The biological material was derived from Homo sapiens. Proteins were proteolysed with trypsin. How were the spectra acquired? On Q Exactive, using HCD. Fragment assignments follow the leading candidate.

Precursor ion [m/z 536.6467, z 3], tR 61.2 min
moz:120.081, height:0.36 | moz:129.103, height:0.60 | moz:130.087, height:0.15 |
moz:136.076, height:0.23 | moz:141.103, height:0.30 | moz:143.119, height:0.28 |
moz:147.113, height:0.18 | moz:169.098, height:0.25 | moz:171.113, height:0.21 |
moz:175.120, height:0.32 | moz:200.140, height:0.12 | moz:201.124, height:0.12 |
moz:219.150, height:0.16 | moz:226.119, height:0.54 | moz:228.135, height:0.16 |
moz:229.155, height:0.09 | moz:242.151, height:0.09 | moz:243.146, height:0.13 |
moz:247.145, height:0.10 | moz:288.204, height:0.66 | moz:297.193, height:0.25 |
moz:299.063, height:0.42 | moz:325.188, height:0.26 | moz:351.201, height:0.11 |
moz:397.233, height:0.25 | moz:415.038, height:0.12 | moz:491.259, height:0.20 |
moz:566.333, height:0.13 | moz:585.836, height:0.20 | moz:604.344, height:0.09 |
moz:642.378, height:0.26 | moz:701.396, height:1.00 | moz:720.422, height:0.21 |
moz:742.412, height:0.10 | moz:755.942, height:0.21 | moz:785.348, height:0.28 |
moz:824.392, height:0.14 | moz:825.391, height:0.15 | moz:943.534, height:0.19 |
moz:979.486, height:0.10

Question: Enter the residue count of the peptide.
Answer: 17 amino acid residues.

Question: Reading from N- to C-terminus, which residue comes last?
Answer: Arginine, symbol R.

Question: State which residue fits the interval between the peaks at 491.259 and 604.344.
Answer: The separation is 113.085, consistent with leucine or isoleucine (L/I) at residue mass 113.084.

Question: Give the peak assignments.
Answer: y1 +R = 175.120, y5 = 491.259, y6 +L = 604.344, y7 +P = 701.396, y7^2+ = 351.201, y9 +NK = 943.534, y12^2+ +GAV = 585.836, y13^2+ +L = 642.378, y15^2+ +GV = 720.422, y16^2+ +A = 755.942, b2 +PA = 169.098, b3 +G = 226.119, b4 +V = 325.188, b7 +LGA = 566.333, a2 = 141.103, a4 = 297.193, int. LG-CO = 143.119, int. LG = 171.113, int. LS = 201.124, int. AGV = 228.135, int. LGA = 242.151, int. NK = 243.146

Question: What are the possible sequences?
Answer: PAGVLGAVNKPLSATGR
Assignment confidence: confident

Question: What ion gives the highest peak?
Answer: m/z 701.396: y7, the last 7 residues (PLSATGR), charge 1+.

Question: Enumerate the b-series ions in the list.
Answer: b2, b3, b4 and b7.

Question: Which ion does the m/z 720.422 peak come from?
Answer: The identity of the m/z 720.422 peak is y15^2+: the last 15 residues (GVLGAVNKPLSATGR), charge 2+.

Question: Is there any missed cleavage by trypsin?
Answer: Missed sites: 0.